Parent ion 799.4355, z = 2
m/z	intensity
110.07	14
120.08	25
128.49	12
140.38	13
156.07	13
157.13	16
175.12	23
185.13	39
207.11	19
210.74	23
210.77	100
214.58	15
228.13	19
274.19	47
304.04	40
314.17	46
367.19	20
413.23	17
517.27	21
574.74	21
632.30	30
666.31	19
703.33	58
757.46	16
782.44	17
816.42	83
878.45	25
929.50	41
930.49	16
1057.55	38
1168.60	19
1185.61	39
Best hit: LAEVQQILADQDVR, strong, 90%
Calculated mass: 1596.8471 Da
Precursor error: +5.8 ppm
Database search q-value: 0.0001
Measured neutral mass: 1596.856 Da
Order taken from the database: L1-A2, Q11-D12
Annotated peaks: 157.13 (a2), 175.12 (y1), 185.13 (b2), 228.13 (int VQ), 274.19 (y2), 314.17 (b3), 413.23 (b4), 517.27 (y4), 632.30 (y5), 703.33 (y6), 782.44 (b7), 816.42 (y7), 929.50 (y8), 1057.55 (y9), 1168.60 (y10-NH3), 1185.61 (y10)

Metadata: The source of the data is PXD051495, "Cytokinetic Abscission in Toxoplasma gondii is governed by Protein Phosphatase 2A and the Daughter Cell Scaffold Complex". Sample origin: Toxoplasma gondii. The protease here was trypsin. Note that the instrument was Q Exactive HF.